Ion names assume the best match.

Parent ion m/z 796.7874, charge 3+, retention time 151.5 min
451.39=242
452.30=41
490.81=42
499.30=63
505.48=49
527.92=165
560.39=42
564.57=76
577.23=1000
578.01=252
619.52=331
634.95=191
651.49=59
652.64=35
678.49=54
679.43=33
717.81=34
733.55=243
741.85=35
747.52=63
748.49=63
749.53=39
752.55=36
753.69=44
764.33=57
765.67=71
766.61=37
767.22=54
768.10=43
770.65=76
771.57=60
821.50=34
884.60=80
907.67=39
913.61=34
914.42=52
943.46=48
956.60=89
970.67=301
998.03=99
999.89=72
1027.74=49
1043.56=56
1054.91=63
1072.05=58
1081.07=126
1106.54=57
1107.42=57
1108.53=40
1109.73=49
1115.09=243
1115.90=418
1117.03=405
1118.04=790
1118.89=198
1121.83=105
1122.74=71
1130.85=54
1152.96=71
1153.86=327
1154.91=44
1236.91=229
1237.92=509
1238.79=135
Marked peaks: 577.23 [y7 2+], 733.55 [y4-NH3], 451.39 [y1], 1236.91 [b8], 1121.83 [b7], 564.57 [y2], 770.65 [b10 2+], 1122.74 [b7 isotope], 1152.96 [y7], 747.52 [b4], 651.49 [y3], 505.48 [b2], 452.30 [y1 isotope], 907.67 [b5]
Possible peptides: {"(tmtpro)-SIIEC(cam)VDDFRVVSLK(tmtpro)": 0.99}
Modifications: a TMTpro tag on the N-terminus, carbamidomethylation on C5 and a TMTpro tag on K15 | Formula: C94[13C]14H180N22[15N]4O31S | Backbone bonds with an ion: 9 of 14 | Organism: Homo sapiens

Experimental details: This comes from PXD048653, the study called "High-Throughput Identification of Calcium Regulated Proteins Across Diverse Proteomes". The origin of the sample is Homo sapiens. The sample: strain: HEK293T; material: cell lysate, soluble fraction after heating; treatment: thermal gradient 42-62 °C (PISA). Cleaved with trypsin. The mass spectrometer used was Orbitrap Eclipse, with CID as the fragmentation method. The fragment scans are low resolution (about ±0.5 m/z).